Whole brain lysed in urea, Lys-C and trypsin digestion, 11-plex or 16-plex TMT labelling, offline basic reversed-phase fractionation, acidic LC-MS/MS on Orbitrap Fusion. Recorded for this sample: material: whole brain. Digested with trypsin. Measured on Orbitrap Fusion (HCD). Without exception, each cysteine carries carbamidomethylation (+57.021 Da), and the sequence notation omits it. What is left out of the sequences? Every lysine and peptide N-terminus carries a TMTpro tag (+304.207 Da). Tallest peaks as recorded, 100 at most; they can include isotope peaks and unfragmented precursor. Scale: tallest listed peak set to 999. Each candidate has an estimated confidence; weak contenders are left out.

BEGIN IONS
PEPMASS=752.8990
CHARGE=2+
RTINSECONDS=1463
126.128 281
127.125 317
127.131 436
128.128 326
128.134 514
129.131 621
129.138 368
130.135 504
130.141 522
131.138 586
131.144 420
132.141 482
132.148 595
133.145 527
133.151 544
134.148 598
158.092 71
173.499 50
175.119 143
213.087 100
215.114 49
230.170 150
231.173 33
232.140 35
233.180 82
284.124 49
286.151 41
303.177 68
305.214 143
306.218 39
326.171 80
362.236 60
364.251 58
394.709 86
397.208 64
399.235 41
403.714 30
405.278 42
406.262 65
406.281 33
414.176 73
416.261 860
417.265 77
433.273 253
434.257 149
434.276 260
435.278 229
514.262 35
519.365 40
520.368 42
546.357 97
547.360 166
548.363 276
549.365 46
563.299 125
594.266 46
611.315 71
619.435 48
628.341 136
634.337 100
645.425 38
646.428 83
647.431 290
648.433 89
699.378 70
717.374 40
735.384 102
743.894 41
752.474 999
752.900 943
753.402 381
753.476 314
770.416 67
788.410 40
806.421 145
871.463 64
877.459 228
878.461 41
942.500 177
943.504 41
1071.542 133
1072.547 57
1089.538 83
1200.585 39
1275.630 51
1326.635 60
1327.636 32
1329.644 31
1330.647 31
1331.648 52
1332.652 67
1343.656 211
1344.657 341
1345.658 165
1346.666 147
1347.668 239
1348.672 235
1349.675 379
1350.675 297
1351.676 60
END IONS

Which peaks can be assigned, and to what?
* 126.13 = tag reporter
* 127.13 = tag reporter
* 127.13 = tag reporter
* 128.13 = tag reporter
* 128.13 = tag reporter
* 129.13 = tag reporter
* 129.14 = tag reporter
* 130.14 = tag reporter
* 130.14 = tag reporter
* 131.14 = tag reporter
* 131.14 = tag reporter
* 132.14 = tag reporter
* 132.15 = tag reporter
* 133.15 = tag reporter
* 133.15 = tag reporter
* 134.15 = tag reporter
* 158.09 = y1-NH3
* 175.12 = y1
* 213.09 = PD internal
* 215.11 = y2-NH3
* 232.14 = y2
* 284.12 = APD internal
* 286.15 = y3-NH3
* 303.18 = y3
* 305.21 = cleaved tag
* 306.22 = cleaved tag isotope
* 326.17 = PDL internal
* 397.21 = APDL internal
* 399.24 = y4-NH3
* 406.26 = a1
* 416.26 = y4
* 417.27 = y4 isotope
* 434.26 = b1
* 514.26 = y5-NH3
* 563.30 = b2
* 611.32 = y6-NH3
* 628.34 = y6
* 634.34 = b3
* 699.38 = y7
* 717.37 = b4-H2O
* 735.38 = b4
* 743.89 = prec-H2O++
* 752.90 = prec++
* 753.40 = prec++ isotope
* 770.42 = y8
* 788.41 = b5-H2O
* 806.42 = b5
* 871.46 = y9
* 877.46 = b6
* 878.46 = b6 isotope
* 942.50 = y10
* 943.50 = y10 isotope
* 1071.54 = y11
* 1072.55 = y11 isotope
* 1089.54 = b8

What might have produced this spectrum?
EEATAAPDLAGR (confidence 99%)